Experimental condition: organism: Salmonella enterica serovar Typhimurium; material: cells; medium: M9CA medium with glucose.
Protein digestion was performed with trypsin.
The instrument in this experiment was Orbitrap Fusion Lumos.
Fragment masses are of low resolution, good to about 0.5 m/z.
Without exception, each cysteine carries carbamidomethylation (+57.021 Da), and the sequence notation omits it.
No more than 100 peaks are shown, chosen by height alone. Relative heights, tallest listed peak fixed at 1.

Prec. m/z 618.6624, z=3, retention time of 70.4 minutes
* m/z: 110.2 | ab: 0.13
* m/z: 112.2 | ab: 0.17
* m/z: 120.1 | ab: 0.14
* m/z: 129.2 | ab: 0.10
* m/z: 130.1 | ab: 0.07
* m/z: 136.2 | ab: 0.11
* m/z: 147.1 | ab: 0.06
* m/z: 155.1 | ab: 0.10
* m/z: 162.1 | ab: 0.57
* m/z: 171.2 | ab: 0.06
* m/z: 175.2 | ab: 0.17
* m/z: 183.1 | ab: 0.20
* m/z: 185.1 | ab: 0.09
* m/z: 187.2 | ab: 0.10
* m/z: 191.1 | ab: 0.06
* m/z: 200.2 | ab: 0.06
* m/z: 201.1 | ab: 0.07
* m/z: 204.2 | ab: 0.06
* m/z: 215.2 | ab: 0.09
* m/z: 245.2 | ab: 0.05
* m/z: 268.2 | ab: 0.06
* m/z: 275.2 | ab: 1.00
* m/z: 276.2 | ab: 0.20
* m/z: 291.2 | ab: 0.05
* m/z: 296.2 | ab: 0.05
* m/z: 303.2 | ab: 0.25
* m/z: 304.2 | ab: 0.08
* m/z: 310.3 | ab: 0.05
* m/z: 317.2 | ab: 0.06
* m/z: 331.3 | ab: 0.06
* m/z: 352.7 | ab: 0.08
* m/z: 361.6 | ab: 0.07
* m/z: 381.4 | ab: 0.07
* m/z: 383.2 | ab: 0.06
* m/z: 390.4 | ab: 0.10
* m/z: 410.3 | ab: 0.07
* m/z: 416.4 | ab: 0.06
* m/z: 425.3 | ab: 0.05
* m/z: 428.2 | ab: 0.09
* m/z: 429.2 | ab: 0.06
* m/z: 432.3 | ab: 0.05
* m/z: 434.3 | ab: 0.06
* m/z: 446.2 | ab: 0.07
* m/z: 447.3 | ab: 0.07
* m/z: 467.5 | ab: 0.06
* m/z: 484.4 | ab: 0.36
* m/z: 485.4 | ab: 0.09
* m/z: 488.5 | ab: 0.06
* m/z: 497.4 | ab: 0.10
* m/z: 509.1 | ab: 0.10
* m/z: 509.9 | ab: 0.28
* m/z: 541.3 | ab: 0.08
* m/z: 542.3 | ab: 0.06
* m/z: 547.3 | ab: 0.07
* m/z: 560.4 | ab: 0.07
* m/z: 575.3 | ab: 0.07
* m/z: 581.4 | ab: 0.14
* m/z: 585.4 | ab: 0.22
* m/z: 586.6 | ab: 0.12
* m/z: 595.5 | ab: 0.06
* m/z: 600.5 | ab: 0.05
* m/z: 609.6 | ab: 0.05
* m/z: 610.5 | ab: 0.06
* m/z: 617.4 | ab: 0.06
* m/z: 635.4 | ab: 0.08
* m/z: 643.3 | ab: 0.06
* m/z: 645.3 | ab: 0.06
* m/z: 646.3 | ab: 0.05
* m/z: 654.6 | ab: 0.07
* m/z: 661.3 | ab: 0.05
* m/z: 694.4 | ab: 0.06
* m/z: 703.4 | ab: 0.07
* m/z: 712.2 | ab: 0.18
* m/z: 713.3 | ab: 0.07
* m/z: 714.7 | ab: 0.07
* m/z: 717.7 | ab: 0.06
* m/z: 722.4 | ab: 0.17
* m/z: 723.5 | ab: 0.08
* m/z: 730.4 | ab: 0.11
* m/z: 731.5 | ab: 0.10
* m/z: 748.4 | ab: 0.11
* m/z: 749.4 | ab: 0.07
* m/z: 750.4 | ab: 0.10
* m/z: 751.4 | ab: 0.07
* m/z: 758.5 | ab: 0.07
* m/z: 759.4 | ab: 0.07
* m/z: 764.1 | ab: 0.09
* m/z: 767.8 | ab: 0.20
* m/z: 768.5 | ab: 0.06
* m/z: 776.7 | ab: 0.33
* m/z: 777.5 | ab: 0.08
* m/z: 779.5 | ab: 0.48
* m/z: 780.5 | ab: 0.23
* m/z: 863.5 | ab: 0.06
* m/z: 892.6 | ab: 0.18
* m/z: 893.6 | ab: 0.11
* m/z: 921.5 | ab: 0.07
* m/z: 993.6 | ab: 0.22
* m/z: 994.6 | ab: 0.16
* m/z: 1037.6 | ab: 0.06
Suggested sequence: (+42.01)-IFEDNSLTIGHTPLVR
Assignment confidence: 0.85
Competing matches: none found
Calculated monoisotopic mass: 1852.9683 Da; Precursor mass error: -1.6 ppm; Bonds covered: 12 of 15; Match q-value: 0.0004; Measured neutral mass: 1852.965 Da
Fragment annotation: 110.2 immonium H; 120.1 immonium F; 175.2 y1+; 275.2 a2+; 303.2 b2+; 390.4 y7++; 432.3 b3+; 484.4 y4+; 485.4 y4+ 13C; 497.4 y9++; 547.3 b4+; 585.4 y5+; 635.4 b11++; 643.3 b5-H2O+; 654.6 y12++; 661.3 b5+; 712.2 y13++; 722.4 y6+; 723.5 y6+ 13C; 730.4 b6-H2O+; 748.4 b6+; 749.4 b6+ 13C; 776.7 y14++; 779.5 y7+; 780.5 y7+ 13C; 892.6 y8+; 893.6 y8+ 13C; 993.6 y9+; 994.6 y9+ 13C